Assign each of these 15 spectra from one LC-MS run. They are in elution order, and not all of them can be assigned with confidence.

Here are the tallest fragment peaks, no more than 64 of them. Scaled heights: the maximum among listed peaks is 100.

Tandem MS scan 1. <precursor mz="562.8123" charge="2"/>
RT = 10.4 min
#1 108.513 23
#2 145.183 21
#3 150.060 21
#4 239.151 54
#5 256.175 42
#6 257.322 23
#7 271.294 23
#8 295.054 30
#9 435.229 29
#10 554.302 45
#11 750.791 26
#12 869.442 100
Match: VRPPKENER - 60%
Measured neutral mass: 1123.610 Da
Peak identities: y7 869.442, b2-NH3 239.151, precursor-NH3++ 554.302, b2 256.175, y7++ 435.229

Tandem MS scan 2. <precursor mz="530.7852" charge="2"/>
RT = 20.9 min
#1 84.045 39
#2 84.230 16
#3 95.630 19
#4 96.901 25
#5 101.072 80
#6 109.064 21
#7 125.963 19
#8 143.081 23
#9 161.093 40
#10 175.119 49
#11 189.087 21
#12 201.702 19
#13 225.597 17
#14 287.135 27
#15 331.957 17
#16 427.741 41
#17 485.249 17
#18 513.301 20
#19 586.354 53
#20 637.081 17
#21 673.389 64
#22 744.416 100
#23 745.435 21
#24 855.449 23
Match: TSQASPQTIK - 90%
Elemental formula: C44H77N13O17
Theoretical neutral mass: 1059.5560 Da
Protein: DegV family protein (BATR1942_03170, A0ABM5LUK0)
Measured neutral mass: 1059.556 Da
Peak identities: y7 744.416, immonium Q 101.072, y6 673.389, y5 586.354, y8-H2O++ 427.741, a2 161.093, immonium Q-NH3 84.045, int SQA 287.135, y8-NH3 855.449, b2 189.087

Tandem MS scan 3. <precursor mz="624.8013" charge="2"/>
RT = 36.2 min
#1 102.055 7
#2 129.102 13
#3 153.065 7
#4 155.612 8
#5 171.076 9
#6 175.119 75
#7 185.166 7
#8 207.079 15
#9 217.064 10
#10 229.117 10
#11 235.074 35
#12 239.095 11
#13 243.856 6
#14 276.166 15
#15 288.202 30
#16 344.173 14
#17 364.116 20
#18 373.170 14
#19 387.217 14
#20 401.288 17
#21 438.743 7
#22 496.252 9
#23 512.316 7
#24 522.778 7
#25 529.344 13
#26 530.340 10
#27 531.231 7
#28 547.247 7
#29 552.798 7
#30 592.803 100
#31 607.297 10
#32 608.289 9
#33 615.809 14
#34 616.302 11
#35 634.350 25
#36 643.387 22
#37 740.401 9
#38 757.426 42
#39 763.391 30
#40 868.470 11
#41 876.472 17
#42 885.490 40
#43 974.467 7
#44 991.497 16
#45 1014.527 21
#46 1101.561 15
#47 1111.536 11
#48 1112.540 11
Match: M[Oxidation]SEQNNQLLR - 99%
Elemental formula: C49H85N17O19S
Theoretical neutral mass: 1247.5928 Da
Protein: YkzH (BATR1942_03695, A0ABM5LV36)
Measured neutral mass: 1247.588 Da
Peak identities: precursor-CH4SO++ 592.803, y1 175.119, y6 757.426, y7 885.490, b2 235.074, y2 288.202, y5 643.387, y8 1014.527, b3 364.116, y3 401.288, a2 207.079, y9 1101.561, y4 529.344, b2-H2O 217.064, b2-CH4SO 171.076, y6-NH3 740.401, immonium E 102.055, y4-NH3 512.316

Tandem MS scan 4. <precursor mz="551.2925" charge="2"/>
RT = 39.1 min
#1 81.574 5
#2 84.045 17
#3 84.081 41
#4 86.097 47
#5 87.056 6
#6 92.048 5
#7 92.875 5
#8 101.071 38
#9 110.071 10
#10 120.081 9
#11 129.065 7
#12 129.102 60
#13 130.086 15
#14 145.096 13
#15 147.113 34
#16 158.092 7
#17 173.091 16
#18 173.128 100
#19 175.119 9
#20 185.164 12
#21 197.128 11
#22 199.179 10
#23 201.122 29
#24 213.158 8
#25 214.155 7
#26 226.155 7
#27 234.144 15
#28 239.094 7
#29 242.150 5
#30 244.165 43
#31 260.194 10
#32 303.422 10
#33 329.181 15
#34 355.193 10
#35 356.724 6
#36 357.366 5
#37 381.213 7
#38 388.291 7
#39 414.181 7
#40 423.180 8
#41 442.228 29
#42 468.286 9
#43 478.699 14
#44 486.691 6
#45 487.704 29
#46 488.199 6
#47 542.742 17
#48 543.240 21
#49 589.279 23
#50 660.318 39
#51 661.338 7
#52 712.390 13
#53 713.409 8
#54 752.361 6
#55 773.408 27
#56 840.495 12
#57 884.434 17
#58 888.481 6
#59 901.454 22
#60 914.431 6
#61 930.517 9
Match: TVQIASEEPK - 99%
Elemental formula: C47H80N12O18
Theoretical neutral mass: 1100.5714 Da
Protein: serine-type D-Ala-D-Ala carboxypeptidase (BATR1942_20790, A0ABN3ZKG2)
Measured neutral mass: 1100.570 Da
Peak identities: a2 173.128, y1-H2O 129.102, immonium L/I 86.097, y2 244.165, immonium K-NH3 84.081, y6 660.318, immonium Q 101.071, y1 147.113, y8-H2O++ 442.228, b2 201.122, y7 773.408, y5 589.279, y8 901.454, y8-NH3 884.434, immonium E-H2O 84.045, y1-NH3 130.086, b3 329.181, y3-H2O 355.193, int QI-CO 214.155, y2-H2O 226.155, int QI 242.150

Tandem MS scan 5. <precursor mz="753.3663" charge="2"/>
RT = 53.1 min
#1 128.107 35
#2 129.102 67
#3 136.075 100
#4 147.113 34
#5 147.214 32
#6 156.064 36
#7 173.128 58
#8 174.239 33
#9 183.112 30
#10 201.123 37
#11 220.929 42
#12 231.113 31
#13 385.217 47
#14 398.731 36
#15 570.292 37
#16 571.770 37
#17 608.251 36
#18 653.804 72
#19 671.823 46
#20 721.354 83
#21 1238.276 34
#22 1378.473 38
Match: VTYDEAKEYM[Oxidation]LK - 90%
Elemental formula: C67H104N14O23S
Theoretical neutral mass: 1504.7119 Da
Protein: Oligopeptidase F (BATR1942_03410, A0ABM5LV82)
Measured neutral mass: 1504.718 Da
Peak identities: immonium Y 136.075, y1-H2O 129.102, a2 173.128, y4 570.292, b2 201.123, y9++ 571.770, b5 608.251, y1 147.113, b2-H2O 183.112

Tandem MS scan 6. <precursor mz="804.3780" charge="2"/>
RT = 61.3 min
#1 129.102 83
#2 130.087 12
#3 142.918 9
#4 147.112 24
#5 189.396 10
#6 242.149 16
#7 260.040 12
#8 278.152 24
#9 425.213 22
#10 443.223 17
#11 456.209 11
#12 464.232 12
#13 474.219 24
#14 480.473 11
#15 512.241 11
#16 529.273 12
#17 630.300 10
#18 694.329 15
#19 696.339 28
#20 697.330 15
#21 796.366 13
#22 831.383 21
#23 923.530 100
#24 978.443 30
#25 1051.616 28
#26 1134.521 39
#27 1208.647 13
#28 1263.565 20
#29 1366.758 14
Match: TDKEGVFHTEWMK - 99%
Elemental formula: C72H106N18O22S
Theoretical neutral mass: 1606.7450 Da
Protein: 6-phosphogluconate dehydrogenase, decarboxylating (BATR1942_10240, A0ABN3ZBJ5)
Measured neutral mass: 1606.741 Da
Peak identities: y1-H2O 129.102, y9 1134.521, y7 978.443, y11++ 696.339, b4 474.219, y1 147.112, y2 278.152, y6 831.383, y10 1263.565, y5 694.329, y3 464.232, y1-NH3 130.087, b4-H2O 456.209, b6 630.300
Probable second peptide in the scan: IQNSIKPLLAPQER (2+, m/z 803.97): b2 242.149, b4 443.223, y4 529.273, y8 923.530, y9 1051.616

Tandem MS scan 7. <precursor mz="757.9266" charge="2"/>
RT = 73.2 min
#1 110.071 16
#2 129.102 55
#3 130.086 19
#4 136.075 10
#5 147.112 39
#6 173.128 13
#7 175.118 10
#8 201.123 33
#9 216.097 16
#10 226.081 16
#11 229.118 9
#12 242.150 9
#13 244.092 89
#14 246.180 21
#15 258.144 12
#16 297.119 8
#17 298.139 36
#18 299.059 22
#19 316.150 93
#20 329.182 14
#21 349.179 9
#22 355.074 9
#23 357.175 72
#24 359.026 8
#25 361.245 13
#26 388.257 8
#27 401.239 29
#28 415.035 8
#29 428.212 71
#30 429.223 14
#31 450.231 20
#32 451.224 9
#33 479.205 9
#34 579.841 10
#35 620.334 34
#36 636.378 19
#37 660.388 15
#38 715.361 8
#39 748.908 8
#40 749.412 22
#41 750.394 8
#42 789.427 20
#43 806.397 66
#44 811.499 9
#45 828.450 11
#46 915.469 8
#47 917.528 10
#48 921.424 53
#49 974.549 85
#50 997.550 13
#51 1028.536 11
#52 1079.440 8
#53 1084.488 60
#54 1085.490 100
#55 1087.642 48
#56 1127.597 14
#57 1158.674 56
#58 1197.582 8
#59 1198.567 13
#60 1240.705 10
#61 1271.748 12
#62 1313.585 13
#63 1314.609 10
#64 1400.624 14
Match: NELAIGKEGLETLK - 99%
Elemental formula: C66H115N17O23
Theoretical neutral mass: 1513.8352 Da
Protein: THIF-type NAD/FAD binding fold domain-containing protein (BATR1942_11495, A0ABN3ZBT4)
Measured neutral mass: 1513.839 Da
Peak identities: b2 244.092, y9 974.549, b3 357.175, b4 428.212, y11 1158.674, y1-H2O 129.102, y10 1087.642, y1 147.112, precursor-NH3++ 749.412, y7 789.427, y12++ 636.378, y1-NH3 130.086, b2-H2O 226.081, a2 216.097, y6 660.388, a3 329.182, y3 361.245, int KE 258.144, y12 1271.748, y11++ 579.841, y8 917.528, int AIG 242.150, precursor-H2O++ 748.908
Probable second peptide in the scan: ISDIYDGEGITSSR (2+, m/z 756.86): y1 175.118, b2 201.123, b3 316.150, y3 349.179, y4 450.231, y6 620.334, y8 806.397, y9 921.424, y10 1084.488

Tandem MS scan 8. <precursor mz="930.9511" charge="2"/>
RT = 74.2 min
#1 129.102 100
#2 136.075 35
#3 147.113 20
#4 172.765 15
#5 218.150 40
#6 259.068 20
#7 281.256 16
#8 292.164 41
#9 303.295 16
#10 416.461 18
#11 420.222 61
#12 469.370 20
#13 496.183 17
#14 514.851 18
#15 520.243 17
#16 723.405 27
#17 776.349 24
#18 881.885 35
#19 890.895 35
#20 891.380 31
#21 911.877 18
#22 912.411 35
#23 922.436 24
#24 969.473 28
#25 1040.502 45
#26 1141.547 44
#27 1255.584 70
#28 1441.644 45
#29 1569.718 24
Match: YKQWNTAMDASYAIAK - 99%
Elemental formula: C84H125N21O25S
Theoretical neutral mass: 1859.8876 Da
Protein: Enzyme with sugar binding fold protein (BATR1942_12730, A0ABM5M033)
Measured neutral mass: 1859.888 Da
Peak identities: y1-H2O 129.102, y12 1255.584, b3 420.222, b12-H2O 1441.644, y10 1040.502, y11 1141.547, b2 292.164, y2 218.150, immonium Y 136.075, y9 969.473, y7 723.405, precursor-NH3++ 922.436, y14 1569.718, y1 147.113

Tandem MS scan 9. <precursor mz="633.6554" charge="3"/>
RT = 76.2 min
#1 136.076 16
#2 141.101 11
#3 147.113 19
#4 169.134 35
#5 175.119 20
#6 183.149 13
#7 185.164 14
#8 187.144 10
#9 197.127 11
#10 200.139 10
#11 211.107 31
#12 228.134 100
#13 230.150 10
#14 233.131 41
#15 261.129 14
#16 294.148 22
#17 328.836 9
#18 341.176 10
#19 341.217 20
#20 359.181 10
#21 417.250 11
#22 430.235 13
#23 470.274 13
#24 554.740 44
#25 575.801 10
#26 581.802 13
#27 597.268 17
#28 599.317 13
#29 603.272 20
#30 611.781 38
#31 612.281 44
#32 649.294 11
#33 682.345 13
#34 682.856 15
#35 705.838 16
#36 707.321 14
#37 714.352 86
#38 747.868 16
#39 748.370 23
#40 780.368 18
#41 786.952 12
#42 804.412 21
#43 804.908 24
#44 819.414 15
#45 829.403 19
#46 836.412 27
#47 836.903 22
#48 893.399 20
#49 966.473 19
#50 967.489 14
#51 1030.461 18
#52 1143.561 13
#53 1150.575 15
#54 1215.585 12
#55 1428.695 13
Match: VQLMGGVALHDGNIAEM[Oxidation]K - 90%
Elemental formula: C80H135N23O26S2
Theoretical neutral mass: 1897.9390 Da
Protein: Protein translocase subunit SecA (secA, A0ABM5M1H7)
Measured neutral mass: 1897.944 Da
Peak identities: b2 228.134, y14++ 714.352, b2-NH3 211.107, y16++ 836.412, y16-CH4SO++ M+1 804.908, y2 294.148, y16-CH4SO++ 804.412, b3 341.217, y8 893.399, y1 147.113, y8-CH4SO 829.403, y9 1030.461, y14-NH3++ 705.838, a2 200.139, y2-CH4SO 230.150

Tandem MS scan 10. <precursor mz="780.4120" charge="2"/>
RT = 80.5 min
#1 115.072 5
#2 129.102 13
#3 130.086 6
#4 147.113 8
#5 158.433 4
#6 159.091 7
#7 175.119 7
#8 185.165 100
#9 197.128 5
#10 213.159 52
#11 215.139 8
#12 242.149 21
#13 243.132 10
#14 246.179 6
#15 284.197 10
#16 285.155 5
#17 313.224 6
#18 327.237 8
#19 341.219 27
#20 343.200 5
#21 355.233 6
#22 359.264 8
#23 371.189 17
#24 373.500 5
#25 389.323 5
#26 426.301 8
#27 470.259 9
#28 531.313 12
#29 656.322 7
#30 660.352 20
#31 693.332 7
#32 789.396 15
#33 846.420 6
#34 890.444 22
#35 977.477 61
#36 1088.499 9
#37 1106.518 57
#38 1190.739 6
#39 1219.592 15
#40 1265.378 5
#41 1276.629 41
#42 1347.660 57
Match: VIAGLESTEEGDIVK - 99%
Elemental formula: C67H114N16O26
Theoretical neutral mass: 1558.8090 Da
Protein: ABC protein involved in RecA-independent precise excision of transposons (BATR1942_01285, A0ABN3Z5H3)
Measured neutral mass: 1558.809 Da
Peak identities: a2 185.165, y9 977.477, y10 1106.518, y13 1347.660, b2 213.159, y12 1276.629, b4 341.219, y8 890.444, int IAG 242.149, y6 660.352, int AGLE 371.189, y11 1219.592, y7 789.396, y1-H2O 129.102, y5 531.313, int LE 243.132, b3 284.197, y10-H2O 1088.499, int LE-CO 215.139, y1 147.113, y3 359.264, int IAGL 355.233, y2 246.179, a4 313.224, y1-NH3 130.086

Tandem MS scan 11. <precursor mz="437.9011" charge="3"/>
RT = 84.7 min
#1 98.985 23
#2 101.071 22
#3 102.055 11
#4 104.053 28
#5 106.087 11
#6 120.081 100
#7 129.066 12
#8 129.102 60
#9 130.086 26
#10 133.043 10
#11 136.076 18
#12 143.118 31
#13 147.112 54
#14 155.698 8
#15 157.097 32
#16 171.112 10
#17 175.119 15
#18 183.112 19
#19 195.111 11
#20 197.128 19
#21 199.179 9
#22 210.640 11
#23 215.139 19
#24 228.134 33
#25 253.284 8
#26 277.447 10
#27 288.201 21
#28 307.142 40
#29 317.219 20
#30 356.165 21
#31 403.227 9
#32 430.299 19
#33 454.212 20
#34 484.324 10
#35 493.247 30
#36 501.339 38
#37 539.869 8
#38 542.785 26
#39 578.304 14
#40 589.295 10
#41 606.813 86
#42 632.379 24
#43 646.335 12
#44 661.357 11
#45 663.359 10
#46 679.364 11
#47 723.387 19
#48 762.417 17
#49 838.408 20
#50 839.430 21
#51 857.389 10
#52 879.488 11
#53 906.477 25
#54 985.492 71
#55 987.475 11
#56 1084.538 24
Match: VGAVFDRIFC[Carbamidomethyl]K - 99%
Elemental formula: C60H94N16O15S
Theoretical neutral mass: 1310.6805 Da
Protein: Uncharacterized protein (BATR1942_03655, A0ABM5LV06)
Measured neutral mass: 1310.681 Da
Peak identities: immonium F 120.081, y10++ 606.813, y7 985.492, a2 129.102, y1 147.112, y2 307.142, b3 228.134, b2 157.097, int AV-CO 143.118, y7++ 493.247, y1-NH3 130.086, y8++ 542.785, int GA-CO 101.071, y3 454.212, y6 838.408, y5 723.387, y9++ 578.304, int GA 129.066, int AV 171.112, immonium C(cam) 133.043, b6 589.295
Probable second peptide in the scan: ELMALGLK (2+, m/z 437.76): y3 317.219, y4 430.299, y5 501.339, y6 632.379

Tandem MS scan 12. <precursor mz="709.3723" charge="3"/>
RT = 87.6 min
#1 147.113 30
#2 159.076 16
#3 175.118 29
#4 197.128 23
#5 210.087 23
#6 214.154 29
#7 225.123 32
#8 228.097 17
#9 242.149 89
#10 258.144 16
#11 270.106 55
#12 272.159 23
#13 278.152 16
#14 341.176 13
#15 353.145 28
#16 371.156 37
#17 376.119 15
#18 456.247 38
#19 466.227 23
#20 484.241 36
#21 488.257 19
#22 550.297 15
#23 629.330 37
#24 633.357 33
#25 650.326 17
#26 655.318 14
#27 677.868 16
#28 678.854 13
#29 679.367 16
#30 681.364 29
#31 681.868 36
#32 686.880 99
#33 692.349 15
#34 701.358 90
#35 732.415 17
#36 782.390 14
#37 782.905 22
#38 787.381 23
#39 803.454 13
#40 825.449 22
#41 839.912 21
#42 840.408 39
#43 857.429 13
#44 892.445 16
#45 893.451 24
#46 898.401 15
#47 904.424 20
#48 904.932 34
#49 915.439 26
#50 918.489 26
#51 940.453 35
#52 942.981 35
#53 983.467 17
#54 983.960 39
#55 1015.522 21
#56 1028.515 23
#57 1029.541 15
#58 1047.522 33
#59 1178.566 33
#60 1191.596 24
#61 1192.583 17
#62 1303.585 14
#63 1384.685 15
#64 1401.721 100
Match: LQPGDTLPIYIQHNQNFK - 90%
Elemental formula: C97H148N26O28
Theoretical neutral mass: 2125.0956 Da
Protein: Sulfite reductase (Flavoprotein alpha-subunit) (BATR1942_14675, A0ABM5M1E1)
Measured neutral mass: 2125.095 Da
Peak identities: y11 1401.721, y11++ 701.358, b2 242.149, int PGD 270.106, int PGDT 371.156, int PGDTL 484.241, y16++ 942.981, b2-NH3 225.123, y1 147.113, a2 214.154, b9-NH3 918.489, y7 915.439, y9 1191.596, y8 1028.515, y6 787.381, y5 650.326, y7-NH3 898.401, y11-NH3 1384.685, y14-NH3++ 857.429
Probable second peptide in the scan: QLMEDAVSSALQK (2+, m/z 710.36): y6 633.357, y8 803.454, y10 1047.522, y11 1178.566

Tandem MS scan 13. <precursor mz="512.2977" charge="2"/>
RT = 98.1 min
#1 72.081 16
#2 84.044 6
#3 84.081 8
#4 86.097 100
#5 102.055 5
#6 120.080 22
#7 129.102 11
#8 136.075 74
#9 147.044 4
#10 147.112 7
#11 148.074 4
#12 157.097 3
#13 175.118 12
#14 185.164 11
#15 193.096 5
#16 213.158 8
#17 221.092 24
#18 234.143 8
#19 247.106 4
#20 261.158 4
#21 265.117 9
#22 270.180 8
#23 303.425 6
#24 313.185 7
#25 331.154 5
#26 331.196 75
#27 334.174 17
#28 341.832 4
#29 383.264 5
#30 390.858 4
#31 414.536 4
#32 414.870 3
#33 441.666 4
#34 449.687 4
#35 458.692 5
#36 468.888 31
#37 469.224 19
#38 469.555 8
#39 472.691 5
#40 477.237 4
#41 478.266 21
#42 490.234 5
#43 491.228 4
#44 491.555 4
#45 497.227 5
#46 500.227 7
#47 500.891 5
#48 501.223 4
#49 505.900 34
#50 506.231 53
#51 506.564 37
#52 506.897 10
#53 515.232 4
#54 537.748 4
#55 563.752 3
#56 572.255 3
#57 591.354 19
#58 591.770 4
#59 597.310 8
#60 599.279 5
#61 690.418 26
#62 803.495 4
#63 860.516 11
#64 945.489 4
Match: YGIVLFPSK - 99%
Elemental formula: C51H78N10O12
Theoretical neutral mass: 1022.5801 Da
Protein: Putative phosphoesterase BATR1942_03595 (BATR1942_03595, A0ABM5LUZ7)
Measured neutral mass: 1022.581 Da
Peak identities: immonium L/I 86.097, y3 331.196, immonium Y 136.075, y6 690.418, b2 221.092, immonium F 120.080, y4 478.266, y5 591.354, b3 334.174, immonium V 72.081, int IV-CO 185.164, y1-H2O 129.102, y8 860.516, y2 234.143, int IV 213.158, int GIV 270.180, immonium K-NH3 84.081, y1 147.112, y3-H2O 313.185, a2 193.096, int GIVL 383.264, y7 803.495, int LF 261.158

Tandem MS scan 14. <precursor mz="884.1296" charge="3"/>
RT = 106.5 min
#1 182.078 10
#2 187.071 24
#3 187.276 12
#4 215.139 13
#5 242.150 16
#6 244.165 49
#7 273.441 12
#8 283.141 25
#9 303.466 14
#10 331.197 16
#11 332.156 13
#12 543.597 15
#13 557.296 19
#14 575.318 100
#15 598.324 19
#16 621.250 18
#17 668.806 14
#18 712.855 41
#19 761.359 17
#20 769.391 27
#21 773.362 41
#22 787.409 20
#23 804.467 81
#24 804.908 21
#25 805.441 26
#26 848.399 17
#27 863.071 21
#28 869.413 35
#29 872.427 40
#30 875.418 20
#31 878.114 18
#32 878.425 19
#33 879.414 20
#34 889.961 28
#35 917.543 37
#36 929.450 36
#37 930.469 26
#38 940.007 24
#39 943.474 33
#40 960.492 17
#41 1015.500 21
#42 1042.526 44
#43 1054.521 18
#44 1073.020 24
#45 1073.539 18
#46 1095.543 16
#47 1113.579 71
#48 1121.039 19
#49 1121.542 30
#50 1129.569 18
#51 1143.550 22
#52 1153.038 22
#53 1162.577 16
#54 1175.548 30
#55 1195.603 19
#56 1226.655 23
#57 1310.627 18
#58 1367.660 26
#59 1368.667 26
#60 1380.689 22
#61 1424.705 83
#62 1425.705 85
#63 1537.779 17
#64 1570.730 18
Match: GEETDKIVGLAIGGDDYITKPFSPK - 99%
Elemental formula: C119H188N28O40
Theoretical neutral mass: 2649.3538 Da
Protein: YvrH (BATR1942_18425, A0ABM5M366)
Measured neutral mass: 2649.367 Da
Peak identities: y5 575.318, y13 M+1 1425.705, y13 1424.705, y7 804.467, b11 1113.579, y2 244.165, b10 1042.526, y13++ 712.855, b7 773.362, b8 872.427, y8 917.543, b9 929.450, y17++ 889.961, y14++ 769.391, y12 M+1 1368.667, y12 1367.660, b2 187.071, b12 1226.655, y15++ 804.908, b23-NH3++ 1195.603, b11++ 557.296, y10++ 598.324, precursor-H2O+++ 878.114, b16 1570.730, y14 1537.779, int GLA 242.150, b11-H2O 1095.543, y3 331.197, int IT 215.139

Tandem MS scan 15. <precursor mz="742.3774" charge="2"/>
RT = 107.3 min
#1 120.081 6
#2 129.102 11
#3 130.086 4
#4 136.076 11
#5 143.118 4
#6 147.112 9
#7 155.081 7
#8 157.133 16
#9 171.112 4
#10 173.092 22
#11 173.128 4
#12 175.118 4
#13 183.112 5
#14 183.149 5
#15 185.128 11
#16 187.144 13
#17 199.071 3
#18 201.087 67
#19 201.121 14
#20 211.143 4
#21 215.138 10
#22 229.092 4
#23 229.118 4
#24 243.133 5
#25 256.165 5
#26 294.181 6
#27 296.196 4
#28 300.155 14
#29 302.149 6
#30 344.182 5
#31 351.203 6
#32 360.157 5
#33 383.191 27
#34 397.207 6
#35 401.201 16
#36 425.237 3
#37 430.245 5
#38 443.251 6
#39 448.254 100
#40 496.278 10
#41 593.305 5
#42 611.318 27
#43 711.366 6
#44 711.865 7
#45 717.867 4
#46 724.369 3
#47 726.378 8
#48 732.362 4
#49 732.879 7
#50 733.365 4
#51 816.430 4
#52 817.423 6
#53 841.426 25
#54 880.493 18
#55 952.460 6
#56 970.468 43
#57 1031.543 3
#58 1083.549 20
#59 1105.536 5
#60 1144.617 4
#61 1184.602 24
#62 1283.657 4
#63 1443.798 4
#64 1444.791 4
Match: AEVTIEVMYPGFK - 99%
Elemental formula: C69H106N14O20S
Theoretical neutral mass: 1482.7429 Da
Protein: Deacylase (BATR1942_10265, A0ABM5LYL4)
Measured neutral mass: 1482.740 Da
Peak identities: y4 448.254, b2 201.087, y8 970.468, y5 611.318, b4-H2O 383.191, y7 841.426, y10 1184.602, a2 173.092, y9 1083.549, b4 401.201, b3 300.155, int TI-CO 187.144, y1-H2O 129.102, immonium Y 136.076, int TI 215.138, b5-H2O 496.278, y1 147.112, int PG 155.081, int PGF 302.149, y3 351.203, y2 294.181, y8-H2O 952.460, immonium F 120.081, int EVTI 443.251, int IE 243.133, y4-H2O 430.245, int TIE 344.182, int EVM 360.157, y1-NH3 130.086, precursor-H2O++ 733.365, int EV 229.118, y11 1283.657

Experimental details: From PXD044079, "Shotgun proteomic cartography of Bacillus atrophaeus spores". Biological source: Bacillus atrophaeus ATCC 9372. Experimental condition: strain: ATCC 9372; material: spores; extract: SDS-PAGE single band, trypsin digest. Proteolytic enzyme: trypsin. The measurements were made on Q Exactive HF.